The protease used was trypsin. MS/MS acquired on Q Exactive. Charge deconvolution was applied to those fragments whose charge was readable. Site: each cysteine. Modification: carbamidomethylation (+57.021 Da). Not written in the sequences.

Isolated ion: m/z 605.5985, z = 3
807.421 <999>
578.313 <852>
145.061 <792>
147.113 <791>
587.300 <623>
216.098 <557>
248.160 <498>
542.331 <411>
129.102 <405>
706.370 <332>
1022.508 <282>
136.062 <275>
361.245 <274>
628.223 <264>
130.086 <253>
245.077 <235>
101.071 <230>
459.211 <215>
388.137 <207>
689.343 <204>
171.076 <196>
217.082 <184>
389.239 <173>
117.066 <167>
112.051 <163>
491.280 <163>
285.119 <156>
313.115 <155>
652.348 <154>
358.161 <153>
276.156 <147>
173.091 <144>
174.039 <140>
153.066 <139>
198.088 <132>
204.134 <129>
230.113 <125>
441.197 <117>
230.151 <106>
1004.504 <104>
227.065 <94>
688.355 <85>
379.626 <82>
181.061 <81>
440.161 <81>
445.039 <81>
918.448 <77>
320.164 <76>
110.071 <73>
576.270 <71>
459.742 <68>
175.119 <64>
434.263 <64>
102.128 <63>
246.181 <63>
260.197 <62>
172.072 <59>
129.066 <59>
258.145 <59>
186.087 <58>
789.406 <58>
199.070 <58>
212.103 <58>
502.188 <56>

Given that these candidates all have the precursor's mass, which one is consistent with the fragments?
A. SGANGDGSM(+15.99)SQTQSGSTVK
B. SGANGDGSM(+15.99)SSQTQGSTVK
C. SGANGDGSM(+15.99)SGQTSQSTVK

The answer is A. Matches among the b and y ions: 11 for A, 8 for B and 7 for C.

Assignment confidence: 99%
Assigned peaks:
101.07	immonium Q
117.07	a2
129.07	int GA
129.10	y1-H2O
130.09	y1-NH3
145.06	b2
147.11	y1
172.07	int NG
186.09	int AN
198.09	b3-H2O
212.10	int QT-H2O
216.10	b3
230.11	int QT
246.18	y2
313.12	b4-NH3
434.26	y4
491.28	y5
502.19	b6
576.27	y11-H2O^2
578.31	y6
688.36	y7-H2O
689.34	y7-NH3
706.37	y7
789.41	y8-H2O
807.42	y8
918.45	y9-NH3
1004.50	y10-H2O
1022.51	y10